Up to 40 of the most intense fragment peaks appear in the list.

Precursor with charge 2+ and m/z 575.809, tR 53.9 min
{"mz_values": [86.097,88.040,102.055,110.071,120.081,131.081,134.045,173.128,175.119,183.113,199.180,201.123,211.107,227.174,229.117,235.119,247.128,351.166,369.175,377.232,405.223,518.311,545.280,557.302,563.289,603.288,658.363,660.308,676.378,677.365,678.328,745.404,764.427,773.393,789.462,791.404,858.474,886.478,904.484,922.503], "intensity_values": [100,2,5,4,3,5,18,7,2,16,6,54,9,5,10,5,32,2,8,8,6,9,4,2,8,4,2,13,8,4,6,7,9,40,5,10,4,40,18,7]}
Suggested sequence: EVGTPHGIILD (prob. 0.99)
Formula: C51H83N13O17
Matched intensity: 83%
Cleavages seen: 6 of 10
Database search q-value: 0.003
Protein: Hemopexin (HPX, P02790)
Location: 348-358
Organism: Homo sapiens
Neutral mass: 1149.603 Da
Cleavage: one end was not made by the enzyme
Identified fragments: 86.097 [imm L/I], 88.040 [imm D], 102.055 [a1], 110.071 [imm H], 134.045 [y1], 199.180 [internal-II-28], 201.123 [a2], 211.107 [b2-18], 227.174 [internal-II], 229.117 [b2], 235.119 [internal-PH], 247.128 [y2], 369.175 [b4-18], 405.223 [internal-PHGI], 518.311 [internal-PHGII], 603.288 [b6-18], 660.308 [b7-18], 678.328 [b7], 764.427 [y7], 773.393 [b8-18], 791.404 [b8], 886.478 [b9-18], 904.484 [b9], 922.503 [y9]

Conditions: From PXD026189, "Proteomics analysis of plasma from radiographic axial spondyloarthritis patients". Species sampled: Homo sapiens. Recorded for this sample: material: depleted plasma; treatment: adalimumab; clinical group: axial spondyloarthritis, non-responder. Peptides were generated by digestion with trypsin. MS instrument: Q Exactive HF.